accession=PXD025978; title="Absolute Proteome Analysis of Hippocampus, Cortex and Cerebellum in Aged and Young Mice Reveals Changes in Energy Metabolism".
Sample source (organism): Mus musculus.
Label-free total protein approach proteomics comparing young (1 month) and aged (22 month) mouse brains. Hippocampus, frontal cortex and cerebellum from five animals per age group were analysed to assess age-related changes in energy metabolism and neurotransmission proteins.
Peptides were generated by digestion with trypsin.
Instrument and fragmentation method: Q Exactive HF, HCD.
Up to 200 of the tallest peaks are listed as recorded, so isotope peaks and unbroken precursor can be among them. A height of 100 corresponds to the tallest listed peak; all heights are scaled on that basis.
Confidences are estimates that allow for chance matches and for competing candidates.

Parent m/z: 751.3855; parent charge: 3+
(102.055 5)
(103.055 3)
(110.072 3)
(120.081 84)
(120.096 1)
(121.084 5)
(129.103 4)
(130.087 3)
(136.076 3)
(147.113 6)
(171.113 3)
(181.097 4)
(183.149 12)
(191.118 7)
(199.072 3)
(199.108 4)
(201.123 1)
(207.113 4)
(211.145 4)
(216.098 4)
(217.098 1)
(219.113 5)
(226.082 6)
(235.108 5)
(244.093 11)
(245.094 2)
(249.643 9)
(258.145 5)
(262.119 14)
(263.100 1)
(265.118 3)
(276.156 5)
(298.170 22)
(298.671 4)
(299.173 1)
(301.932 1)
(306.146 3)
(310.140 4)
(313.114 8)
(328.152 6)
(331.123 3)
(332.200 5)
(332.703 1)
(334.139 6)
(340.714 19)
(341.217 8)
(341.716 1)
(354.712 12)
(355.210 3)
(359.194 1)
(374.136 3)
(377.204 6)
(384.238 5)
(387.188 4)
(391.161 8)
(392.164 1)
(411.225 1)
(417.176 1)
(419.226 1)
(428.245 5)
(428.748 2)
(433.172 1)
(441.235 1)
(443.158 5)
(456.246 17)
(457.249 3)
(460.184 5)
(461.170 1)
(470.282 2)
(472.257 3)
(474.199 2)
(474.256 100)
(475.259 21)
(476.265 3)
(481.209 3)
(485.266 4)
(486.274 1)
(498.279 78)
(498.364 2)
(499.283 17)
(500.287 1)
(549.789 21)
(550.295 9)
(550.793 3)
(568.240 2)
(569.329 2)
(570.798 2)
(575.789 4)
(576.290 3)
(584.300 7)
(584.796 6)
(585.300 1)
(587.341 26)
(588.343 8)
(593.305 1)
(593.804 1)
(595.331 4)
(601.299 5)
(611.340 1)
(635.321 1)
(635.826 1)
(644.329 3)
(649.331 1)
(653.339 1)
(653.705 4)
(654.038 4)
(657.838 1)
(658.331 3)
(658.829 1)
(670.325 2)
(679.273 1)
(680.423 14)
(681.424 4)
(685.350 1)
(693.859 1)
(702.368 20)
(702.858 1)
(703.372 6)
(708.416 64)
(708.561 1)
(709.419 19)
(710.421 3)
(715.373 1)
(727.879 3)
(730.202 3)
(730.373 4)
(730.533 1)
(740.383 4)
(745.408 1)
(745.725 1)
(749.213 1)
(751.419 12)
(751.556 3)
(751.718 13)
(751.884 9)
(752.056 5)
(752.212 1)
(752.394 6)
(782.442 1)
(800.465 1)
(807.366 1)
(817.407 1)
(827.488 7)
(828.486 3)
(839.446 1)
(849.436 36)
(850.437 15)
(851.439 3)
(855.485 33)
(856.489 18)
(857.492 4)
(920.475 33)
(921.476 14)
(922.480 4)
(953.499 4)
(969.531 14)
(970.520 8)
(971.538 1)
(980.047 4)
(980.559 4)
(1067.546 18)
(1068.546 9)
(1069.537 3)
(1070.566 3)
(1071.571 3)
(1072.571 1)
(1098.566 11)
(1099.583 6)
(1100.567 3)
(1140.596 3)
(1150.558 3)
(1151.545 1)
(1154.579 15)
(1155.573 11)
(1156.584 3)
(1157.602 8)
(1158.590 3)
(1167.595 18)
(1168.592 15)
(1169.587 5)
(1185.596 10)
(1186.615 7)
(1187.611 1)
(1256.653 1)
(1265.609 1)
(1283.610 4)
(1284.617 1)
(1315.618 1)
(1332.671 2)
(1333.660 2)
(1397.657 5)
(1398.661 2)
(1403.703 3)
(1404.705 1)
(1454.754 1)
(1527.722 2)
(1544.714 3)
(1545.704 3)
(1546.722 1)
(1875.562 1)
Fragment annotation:
mz,ion
147.113,y1 +K
276.156,y2 +E
377.204,y3 +T
474.256,y4 +P
587.341,y5 +I
702.368,y6 +D
849.436,y7 +F
920.475,y8 +A
1067.546,y9 +F
1154.579,y10 +S
1283.610,y11 +E
1397.657,y12 +N
384.238,b3 +RNL
498.279,b4 +N
249.643,b4^2
595.331,b5 +P
298.170,b5^2
708.416,b6 +I
354.712,b6^2
855.485,b7 +F
428.245,b7^2
969.531,b8 +N
485.266,b8^2
1098.566,b9 +E
549.789,b9^2
1185.596,b10 +S
593.305,b10^2
1332.671,b11 +F
1403.703,b12 +A
129.103,y1-H2O
130.087,y1-NH3
258.145,y2-H2O
359.194,y3-H2O
456.246,y4-H2O
569.329,y5-H2O
1265.609,y11-H2O
1167.595,b10-H2O
584.300,b10-H2O^2
657.838,b11-H2O^2
658.331,b11-NH3^2
470.282,a4
680.423,a6
827.488,a7
1157.602,a10
181.097,int PT-H2O
183.149,int PI-CO
191.118,int FA-CO
199.108,int PT
207.113,int SF-CO
211.145,int PI
216.098,int NE-CO
217.098,int SF-H2O
219.113,int FA
226.082,int NE-H2O
235.108,int SF
244.093,int NE
262.119,int FN
306.146,int SFA
310.140,int PTE-H2O
313.114,int NES-H2O
328.152,int PTE
331.123,int NES
334.139,int AFD
391.161,int FNE
441.235,int IPTE
472.257,int NPIF
481.209,int FAFD
601.299,int PIFNE
102.055,immonium E
120.081,immonium F
121.084,immonium F iso1
245.094,int NE iso1
298.671,b5^2 iso1
355.210,b6^2 iso1
392.164,int FNE iso1
428.748,b7^2 iso1
457.249,y4-H2O iso1
475.259,y4 iso1
476.265,y4 iso2
499.283,b4 iso1
500.287,b4 iso2
550.295,b9^2 iso1
550.793,b9^2 iso2
588.343,y5 iso1
593.804,b10^2 iso1
658.829,b11-NH3^2 iso1
681.424,a6 iso1
703.372,y6 iso1
709.419,b6 iso1
710.421,b6 iso2
828.486,a7 iso1
850.437,y7 iso1
851.439,y7 iso2
856.489,b7 iso1
857.492,b7 iso2
921.476,y8 iso1
922.480,y8 iso2
1068.546,y9 iso1
1155.573,y10 iso1
1156.584,y10 iso2
1168.592,b10-H2O iso1
1169.587,b10-H2O iso2
1284.617,y11 iso1
1398.661,y12 iso1
1404.705,b12 iso1
Best candidate: RNLNPIFNESFAFDIPTEK [very strong, 99%]
Explained intensity: 80%; Bonds covered: 16 of 18; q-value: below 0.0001; Precursor neutral mass: 2251.135 Da; Order not shown by the fragments: R1-L3
Likely also present: LGQSVTTIPTVGFNVETVTYK, 3+, precursor 752.07. Ions: b2 171.113, b3 299.173, y3 411.225, y5 611.340, y6 740.383, y7 839.446, y8 953.499, y9 1100.567, y11 1256.653, y13 1454.754